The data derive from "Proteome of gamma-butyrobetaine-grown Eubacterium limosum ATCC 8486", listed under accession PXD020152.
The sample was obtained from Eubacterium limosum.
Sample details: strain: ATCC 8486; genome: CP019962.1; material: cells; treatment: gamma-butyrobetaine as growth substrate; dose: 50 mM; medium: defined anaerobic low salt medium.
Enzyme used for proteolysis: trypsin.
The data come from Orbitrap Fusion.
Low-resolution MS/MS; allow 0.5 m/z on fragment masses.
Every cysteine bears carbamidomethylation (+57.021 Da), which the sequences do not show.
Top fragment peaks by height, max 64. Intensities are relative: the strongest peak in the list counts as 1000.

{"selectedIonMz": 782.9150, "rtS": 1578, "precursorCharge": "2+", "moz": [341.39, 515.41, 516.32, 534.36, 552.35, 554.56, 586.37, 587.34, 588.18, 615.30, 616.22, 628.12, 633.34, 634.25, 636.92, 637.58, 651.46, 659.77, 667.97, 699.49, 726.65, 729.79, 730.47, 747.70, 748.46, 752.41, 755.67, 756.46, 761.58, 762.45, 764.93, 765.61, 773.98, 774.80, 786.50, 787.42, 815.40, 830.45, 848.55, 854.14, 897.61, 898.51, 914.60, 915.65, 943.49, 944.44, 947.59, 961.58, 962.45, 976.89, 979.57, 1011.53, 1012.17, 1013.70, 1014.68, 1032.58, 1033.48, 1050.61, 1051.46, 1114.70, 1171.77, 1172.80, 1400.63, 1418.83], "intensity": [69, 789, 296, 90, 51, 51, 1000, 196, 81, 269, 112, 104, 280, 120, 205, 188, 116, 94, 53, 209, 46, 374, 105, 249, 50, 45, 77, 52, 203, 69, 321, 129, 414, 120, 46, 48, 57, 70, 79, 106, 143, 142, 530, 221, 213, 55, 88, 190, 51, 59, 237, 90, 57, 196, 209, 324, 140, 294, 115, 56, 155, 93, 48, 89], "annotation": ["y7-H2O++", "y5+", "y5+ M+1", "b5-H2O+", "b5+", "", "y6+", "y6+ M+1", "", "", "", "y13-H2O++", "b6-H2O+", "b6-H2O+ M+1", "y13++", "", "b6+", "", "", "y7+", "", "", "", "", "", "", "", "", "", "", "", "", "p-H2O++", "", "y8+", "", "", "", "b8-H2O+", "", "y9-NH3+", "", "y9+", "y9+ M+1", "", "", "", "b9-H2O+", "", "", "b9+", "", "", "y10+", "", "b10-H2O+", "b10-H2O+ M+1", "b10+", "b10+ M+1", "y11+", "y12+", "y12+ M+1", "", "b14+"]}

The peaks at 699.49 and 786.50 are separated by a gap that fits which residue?
A gap of 87.01 fits serine (S), residue mass 87.03.

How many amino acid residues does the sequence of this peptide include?
Peptide length = 15 residues.

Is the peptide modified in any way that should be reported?
No modification to report.

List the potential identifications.
#1 EYTGTVQSIAPTAVK [99%]

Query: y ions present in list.
y5, y6, y7, y8, y9, y10, y11, y12 and y13.

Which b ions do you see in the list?
b5, b6, b9, b10 and b14.

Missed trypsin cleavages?
Count: 0.

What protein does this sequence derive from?
Macrolide transporter subunit MacA (ELLFYP34_03797, A0A6N3GCG8), residues 167 to 181; number of other genes with the same peptide: 2.